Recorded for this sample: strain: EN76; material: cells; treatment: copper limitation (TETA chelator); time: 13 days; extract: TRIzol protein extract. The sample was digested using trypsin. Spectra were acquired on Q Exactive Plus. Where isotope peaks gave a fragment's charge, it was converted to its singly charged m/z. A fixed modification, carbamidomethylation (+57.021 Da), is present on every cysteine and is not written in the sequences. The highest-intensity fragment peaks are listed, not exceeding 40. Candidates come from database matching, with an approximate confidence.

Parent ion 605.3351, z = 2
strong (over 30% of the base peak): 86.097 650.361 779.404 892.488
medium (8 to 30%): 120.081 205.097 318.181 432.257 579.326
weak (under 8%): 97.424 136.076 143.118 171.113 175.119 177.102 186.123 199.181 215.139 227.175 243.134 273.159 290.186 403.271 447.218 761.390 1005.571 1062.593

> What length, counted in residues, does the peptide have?
Residue count: 11.

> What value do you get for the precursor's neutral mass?
The value is 1208.656 Da, the product of (m/z − 1.00728) and 2.

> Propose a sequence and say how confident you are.
FGIIEAFGSLR
Chance of being right: 0.99

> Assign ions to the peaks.
- 86.10: immonium L/I
- 120.08: immonium F
- 143.12: GI-CO internal
- 171.11: GI internal
- 175.12: y1
- 177.10: a2
- 199.18: II-CO internal
- 205.10: b2
- 215.14: IE-CO internal
- 227.18: II internal
- 243.13: IE internal
- 290.19: a3
- 318.18: b3
- 432.26: y4
- 579.33: y5
- 650.36: y6
- 761.39: y7-H2O
- 779.40: y7
- 892.49: y8
- 1005.57: y9
- 1062.59: y10